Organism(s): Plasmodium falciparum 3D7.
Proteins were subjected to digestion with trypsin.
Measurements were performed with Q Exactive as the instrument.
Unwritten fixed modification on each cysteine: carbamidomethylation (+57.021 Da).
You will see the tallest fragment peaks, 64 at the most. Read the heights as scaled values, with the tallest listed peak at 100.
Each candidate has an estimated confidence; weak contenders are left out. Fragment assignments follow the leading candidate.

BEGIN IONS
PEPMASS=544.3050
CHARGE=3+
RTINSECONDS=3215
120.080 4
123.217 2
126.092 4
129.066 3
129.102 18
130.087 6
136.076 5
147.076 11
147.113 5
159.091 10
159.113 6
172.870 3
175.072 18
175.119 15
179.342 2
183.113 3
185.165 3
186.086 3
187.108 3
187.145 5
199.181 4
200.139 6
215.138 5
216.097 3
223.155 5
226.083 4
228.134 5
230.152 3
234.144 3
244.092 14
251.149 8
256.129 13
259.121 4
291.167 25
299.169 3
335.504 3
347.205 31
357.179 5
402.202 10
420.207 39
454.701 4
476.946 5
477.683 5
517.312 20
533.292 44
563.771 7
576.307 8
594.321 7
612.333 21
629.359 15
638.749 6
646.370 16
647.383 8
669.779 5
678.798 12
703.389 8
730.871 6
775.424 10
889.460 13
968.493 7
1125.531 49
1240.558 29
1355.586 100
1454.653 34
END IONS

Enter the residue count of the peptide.
It contains 15 residues.

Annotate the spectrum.
147.11: y1 +K | 234.14: y2 +S | 291.17: y3 +G | 420.21: y4 +E | 533.29: y5 +I | 646.37: y6 +L | 775.42: y7 +E | 889.46: y8 +N | 594.32: y11^2 +ANI | 230.15: b2 +KT | 629.36: b6 | 129.10: y1-H2O | 130.09: y1-NH3 | 402.20: y4-H2O | 612.33: b6-NH3 | 968.49: b9-NH3 | 299.17: int. IAN | 357.18: int. INE

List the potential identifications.
KTTIANINELIEGSK (0.99)

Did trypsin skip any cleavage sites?
1; cleavage was missed after K1.

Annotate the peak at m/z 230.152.
Assignment for m/z 230.152: b2, i.e. the first 2 residues (KT), charge 1+.